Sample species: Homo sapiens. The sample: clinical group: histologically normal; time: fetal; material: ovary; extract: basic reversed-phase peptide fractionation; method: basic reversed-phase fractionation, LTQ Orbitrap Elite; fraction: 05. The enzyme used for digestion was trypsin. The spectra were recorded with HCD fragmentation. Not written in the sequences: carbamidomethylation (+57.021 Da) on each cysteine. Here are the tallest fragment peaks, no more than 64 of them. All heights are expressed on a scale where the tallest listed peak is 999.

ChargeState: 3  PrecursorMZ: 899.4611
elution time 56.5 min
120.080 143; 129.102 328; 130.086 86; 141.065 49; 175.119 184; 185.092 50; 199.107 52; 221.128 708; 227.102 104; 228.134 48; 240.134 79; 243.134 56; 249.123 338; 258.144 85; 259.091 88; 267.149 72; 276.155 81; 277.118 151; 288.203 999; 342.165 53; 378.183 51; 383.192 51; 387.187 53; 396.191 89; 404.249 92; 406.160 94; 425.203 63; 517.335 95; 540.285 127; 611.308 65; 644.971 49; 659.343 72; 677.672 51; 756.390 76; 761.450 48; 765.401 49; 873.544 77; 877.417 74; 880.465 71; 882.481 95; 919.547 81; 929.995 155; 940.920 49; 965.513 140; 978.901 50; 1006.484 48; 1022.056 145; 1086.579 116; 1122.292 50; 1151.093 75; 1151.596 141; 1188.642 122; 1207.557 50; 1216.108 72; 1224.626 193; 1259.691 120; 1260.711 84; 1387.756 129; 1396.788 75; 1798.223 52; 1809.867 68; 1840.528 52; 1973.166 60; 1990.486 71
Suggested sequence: TFFEELAVEDKQAGEEEKVLKEK (0.99)
Modified residues: none; Theoretical neutral mass: 2695.3592 Da; Error: +0.8 ppm; Share of listed intensity explained: 55%; Protein match: ATP-binding cassette sub-family F member 1 (ABCF1, Q8NE71); Protein's organism: Homo sapiens; Precursor neutral mass: 2695.361 Da; Stretches of unproven order: T1-F2, E9-K11, G14-E16, E17-V19, E22-K23
What each peak is:
221.128,a2
249.123,b2
129.102,y1-H2O
1224.626,y21^2
929.995,y16^2
277.118,internal FE
1022.056,y18^2
120.080,imm F
1151.596,y20^2 iso1
965.513,y17^2
1387.756,y12
1188.642,y10
1259.691,y11
1086.579,y19^2
517.335,y4
406.160,internal FEE
404.249,y3
396.191,b3
259.091,internal EE
130.086,y1-NH3
258.144,y2-H2O
276.155,y2
873.544,y7
1151.093,y20^2
1216.108,y21-NH3^2
880.465,y15^2
243.134,internal EL
387.187,internal EEK
378.183,b3-H2O